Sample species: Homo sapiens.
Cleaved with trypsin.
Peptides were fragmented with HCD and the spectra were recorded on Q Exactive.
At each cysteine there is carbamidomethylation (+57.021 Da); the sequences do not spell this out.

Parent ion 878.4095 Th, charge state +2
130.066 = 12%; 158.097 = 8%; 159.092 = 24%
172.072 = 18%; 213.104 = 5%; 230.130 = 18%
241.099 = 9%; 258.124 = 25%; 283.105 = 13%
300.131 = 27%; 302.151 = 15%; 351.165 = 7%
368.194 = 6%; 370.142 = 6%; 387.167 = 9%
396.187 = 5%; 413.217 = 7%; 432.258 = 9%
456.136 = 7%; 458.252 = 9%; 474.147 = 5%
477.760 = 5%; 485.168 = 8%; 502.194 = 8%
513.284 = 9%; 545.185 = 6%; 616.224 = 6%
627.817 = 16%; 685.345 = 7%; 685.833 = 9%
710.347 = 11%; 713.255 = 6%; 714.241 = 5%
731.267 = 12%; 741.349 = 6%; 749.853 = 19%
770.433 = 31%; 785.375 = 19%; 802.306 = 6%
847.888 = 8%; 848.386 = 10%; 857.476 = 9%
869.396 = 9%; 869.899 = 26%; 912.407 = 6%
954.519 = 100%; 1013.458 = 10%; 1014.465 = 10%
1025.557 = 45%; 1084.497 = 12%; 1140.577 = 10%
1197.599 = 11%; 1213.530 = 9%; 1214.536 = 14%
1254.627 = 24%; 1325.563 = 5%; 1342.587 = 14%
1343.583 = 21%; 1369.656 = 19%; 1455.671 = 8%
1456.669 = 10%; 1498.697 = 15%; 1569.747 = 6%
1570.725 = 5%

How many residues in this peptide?
It contains 16 residues.

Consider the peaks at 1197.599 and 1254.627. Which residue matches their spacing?
The separation is 57.028, consistent with glycine (G) at residue mass 57.021.

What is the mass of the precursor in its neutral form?
The value is 1754.804 Da, the product of (m/z − 1.00728) and 2.

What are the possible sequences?
WAEDGGDAPSPSKRPW
Match confidence: 0.99

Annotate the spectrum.
954.52 is y8, 1025.56 is y9, 770.43 is y6, 869.90 is prec-NH3++, 258.12 is b2, 159.09 is W immonium, 1254.63 is y12, 1369.66 is y13, 785.38 is y15++, 749.85 is y14++, 230.13 is a2, 627.82 is y12++, 1498.70 is y14, 302.15 is y2, 731.27 is b7, 1197.60 is y11, 1140.58 is y10, 458.25 is y3, 513.28 is y9++, 869.40 is prec-H2O++, 857.48 is y7, 387.17 is b3, 502.19 is b4, 802.31 is b8, 1569.75 is y15, 713.26 is b7-H2O, 741.35 is y14-NH3++, 477.76 is y8++

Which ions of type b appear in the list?
b2, b3, b4, b7 and b8.

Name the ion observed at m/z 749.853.
m/z 749.853 is due to y14++, that is, the last 14 residues (EDGGDAPSPSKRPW), charge 2+.

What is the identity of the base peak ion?
It is y8 at m/z 954.519: the last 8 residues (PSPSKRPW), charge 1+.